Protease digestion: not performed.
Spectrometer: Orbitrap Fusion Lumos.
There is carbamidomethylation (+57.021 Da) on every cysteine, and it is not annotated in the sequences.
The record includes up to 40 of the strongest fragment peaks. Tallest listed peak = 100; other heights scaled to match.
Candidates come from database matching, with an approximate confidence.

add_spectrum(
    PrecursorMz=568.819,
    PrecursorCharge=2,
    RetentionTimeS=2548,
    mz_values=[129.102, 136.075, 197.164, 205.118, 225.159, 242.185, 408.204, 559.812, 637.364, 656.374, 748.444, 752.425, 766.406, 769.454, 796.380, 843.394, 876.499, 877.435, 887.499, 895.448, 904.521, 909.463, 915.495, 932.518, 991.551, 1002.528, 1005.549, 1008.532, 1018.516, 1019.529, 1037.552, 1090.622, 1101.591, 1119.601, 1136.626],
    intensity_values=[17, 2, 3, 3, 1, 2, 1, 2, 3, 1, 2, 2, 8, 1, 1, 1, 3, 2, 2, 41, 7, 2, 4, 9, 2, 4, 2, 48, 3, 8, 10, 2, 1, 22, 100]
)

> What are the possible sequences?
* KLEERLYSV [99%]

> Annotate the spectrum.
y2 205.118, y5 637.364, y6 766.406, y7 895.448, y8 1008.532, b2 242.185, b5 656.374, b6 769.454, b7 932.518, y7-H2O 877.435, b2-NH3 225.159, b6-NH3 752.425, b7-NH3 915.495, b8-NH3 1002.528, a7 904.521, p-H2O²⁺ 559.812, p 1136.626, imm(Y) 136.075

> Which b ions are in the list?
b2, b5, b6 and b7.

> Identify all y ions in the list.
y2, y5, y6, y7 and y8.

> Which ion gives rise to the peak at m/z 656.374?
m/z 656.374 is b5: the first 5 residues (KLEER), charge 1+.